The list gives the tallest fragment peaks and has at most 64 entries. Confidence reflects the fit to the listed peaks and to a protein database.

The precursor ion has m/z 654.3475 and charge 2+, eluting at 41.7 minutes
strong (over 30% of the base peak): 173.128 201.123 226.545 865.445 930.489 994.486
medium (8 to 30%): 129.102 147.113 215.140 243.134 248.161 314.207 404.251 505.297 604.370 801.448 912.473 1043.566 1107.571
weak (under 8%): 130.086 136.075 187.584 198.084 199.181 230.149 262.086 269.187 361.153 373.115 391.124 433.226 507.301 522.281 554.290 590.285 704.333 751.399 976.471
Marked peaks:
  147.113 y_1
  248.161 y_2
  404.251 y_4
  505.297 y_5
  604.370 y_6
  751.399 y_7
  865.445 y_8
  433.226 y_8++
  994.486 y_9
  1107.571 y_10
  554.290 y_10++
  201.123 b_2
  314.207 b_3
  704.333 b_6
  129.102 y_1-H2O
  130.086 y_1-NH3
  230.149 y_2-H2O
  801.448 y_8-CH4SO
  930.489 y_9-CH4SO
  976.471 y_9-H2O
  1043.566 y_10-CH4SO
  173.128 a_2
  215.140 int(IE-CO)
  243.134 int(IE)
  262.086 int(NM[Oxidation])
  361.153 int(NM[Oxidation]V)
Ranked matches:
1) SLIENM[Oxidation]VTGVTK	confident, 99%
Molecular formula: C55H98N14O20S
Monoisotopic mass: 1306.6803 Da
Bond coverage: 9 of 11
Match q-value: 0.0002
Protein match: Large ribosomal subunit protein uL6 alpha-beta domain-containing protein (FOMPIDRAFT_1022295, S8EFF2)
Location: 75-86
Observed mass: 1306.680 Da

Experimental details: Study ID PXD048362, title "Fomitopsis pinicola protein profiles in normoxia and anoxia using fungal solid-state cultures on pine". The analysed material came from Fomitopsis pinicola. Protein digestion was performed with trypsin. Recorded on Orbitrap Exploris 480.